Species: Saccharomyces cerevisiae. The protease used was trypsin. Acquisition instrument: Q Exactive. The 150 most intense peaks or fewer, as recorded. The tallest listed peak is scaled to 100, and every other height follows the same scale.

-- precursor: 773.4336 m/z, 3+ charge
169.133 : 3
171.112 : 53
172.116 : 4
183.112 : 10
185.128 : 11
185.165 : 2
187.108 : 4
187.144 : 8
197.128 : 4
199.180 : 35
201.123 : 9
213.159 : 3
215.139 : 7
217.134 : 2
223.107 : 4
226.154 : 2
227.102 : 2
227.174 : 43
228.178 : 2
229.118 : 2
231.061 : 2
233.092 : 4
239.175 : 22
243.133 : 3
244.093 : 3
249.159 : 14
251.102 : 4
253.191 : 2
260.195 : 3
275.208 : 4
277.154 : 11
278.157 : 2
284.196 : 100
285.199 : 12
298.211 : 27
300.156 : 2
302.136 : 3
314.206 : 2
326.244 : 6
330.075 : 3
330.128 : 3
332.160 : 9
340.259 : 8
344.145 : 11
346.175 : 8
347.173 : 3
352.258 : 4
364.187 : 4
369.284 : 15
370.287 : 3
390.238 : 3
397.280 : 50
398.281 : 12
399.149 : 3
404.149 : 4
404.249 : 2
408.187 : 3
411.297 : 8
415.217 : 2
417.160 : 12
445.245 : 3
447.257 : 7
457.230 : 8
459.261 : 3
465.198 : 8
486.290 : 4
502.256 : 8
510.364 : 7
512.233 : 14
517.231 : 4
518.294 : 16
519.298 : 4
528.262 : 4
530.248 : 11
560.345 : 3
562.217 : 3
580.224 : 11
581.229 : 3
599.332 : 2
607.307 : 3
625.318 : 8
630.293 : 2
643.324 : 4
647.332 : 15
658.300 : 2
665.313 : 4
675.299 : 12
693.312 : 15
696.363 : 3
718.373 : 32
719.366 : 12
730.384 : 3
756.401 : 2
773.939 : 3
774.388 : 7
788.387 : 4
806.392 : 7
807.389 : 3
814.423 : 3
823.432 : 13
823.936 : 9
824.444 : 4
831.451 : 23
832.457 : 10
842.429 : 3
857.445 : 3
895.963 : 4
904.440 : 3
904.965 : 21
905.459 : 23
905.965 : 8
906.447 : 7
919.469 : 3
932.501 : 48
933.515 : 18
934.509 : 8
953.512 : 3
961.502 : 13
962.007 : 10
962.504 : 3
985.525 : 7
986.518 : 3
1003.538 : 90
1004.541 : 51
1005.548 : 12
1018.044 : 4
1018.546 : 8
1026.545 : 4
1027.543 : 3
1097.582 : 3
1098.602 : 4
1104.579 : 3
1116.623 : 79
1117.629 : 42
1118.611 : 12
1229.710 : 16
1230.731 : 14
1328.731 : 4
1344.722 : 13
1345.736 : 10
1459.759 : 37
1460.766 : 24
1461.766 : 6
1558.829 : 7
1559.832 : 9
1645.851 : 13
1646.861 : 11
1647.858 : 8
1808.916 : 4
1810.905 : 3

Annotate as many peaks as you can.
[(171.112, "b2"), (172.116, "b2+i"), (185.128, "int(AI)"), (187.108, "int(SV)"), (187.144, "int(TL-CO)"), (197.128, "int(TL-H2O)"), (199.180, "int(IL-CO)"), (201.123, "int(DI-CO)"), (215.139, "int(TL)"), (223.107, "int(YS-CO)"), (227.174, "int(IL)"), (228.178, "int(IL)+i"), (229.118, "int(DI)"), (231.061, "int(DD)"), (233.092, "int(YS-H2O)"), (244.093, "int(EN)"), (249.159, "int(IY-CO)"), (251.102, "int(YS)"), (275.208, "y2"), (277.154, "int(IY)"), (278.157, "int(IY)+i"), (284.196, "b3"), (285.199, "b3+i"), (298.211, "int(AIL)"), (302.136, "int(SVD)"), (330.128, "int(VDD)"), (340.259, "int(ILI)"), (344.145, "int(DDI)"), (346.175, "int(IYS-H2O)"), (364.187, "int(IYS)"), (369.284, "a4"), (370.287, "a4+i"), (390.238, "int(LIY)"), (397.280, "b4"), (398.281, "b4+i"), (404.249, "y3"), (411.297, "int(AILI)"), (415.217, "int(TLAE)"), (417.160, "int(SVDD)"), (457.230, "int(DDII)"), (465.198, "int(YSVD)"), (510.364, "b5"), (518.294, "y4"), (519.298, "y4+i"), (647.332, "y5"), (718.373, "y6"), (730.384, "y13(2+)"), (814.423, "y7-NH3"), (823.432, "y15(2+)"), (823.936, "y15(2+)+i"), (824.444, "y15(2+)+2i"), (831.451, "y7"), (832.457, "y7+i"), (895.963, "y16-H2O(2+)"), (904.965, "y16(2+)"), (905.459, "y16(2+)+i"), (905.965, "y16(2+)+2i"), (932.501, "y8"), (961.502, "y17(2+)"), (962.007, "y17(2+)+i"), (962.504, "y17(2+)+2i"), (985.525, "y9-H2O"), (1003.538, "y9"), (1004.541, "y9+i"), (1005.548, "y9+2i"), (1018.044, "y18(2+)"), (1018.546, "y18(2+)+i"), (1098.602, "y10-H2O"), (1116.623, "y10"), (1117.629, "y10+i"), (1229.710, "y11"), (1344.722, "y12"), (1345.736, "y12+i"), (1459.759, "y13"), (1460.766, "y13+i"), (1461.766, "y13+2i"), (1558.829, "y14"), (1559.832, "y14+i"), (1645.851, "y15"), (1646.861, "y15+i"), (1647.858, "y15+2i"), (1808.916, "y16")]

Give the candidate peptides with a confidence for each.
  VAILIYSVDDIIATLAENEKK [secure, 99%]

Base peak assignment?
m/z 284.196 is identified as b3, representing the first 3 residues (VAI), charge 1+.

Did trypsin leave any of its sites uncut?
1 altogether: after K20.

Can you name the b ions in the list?
b2, b3, b4 and b5.

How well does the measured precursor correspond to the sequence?
The theoretical value, m/z 773.4333, yields a relative error of +0.4 ppm.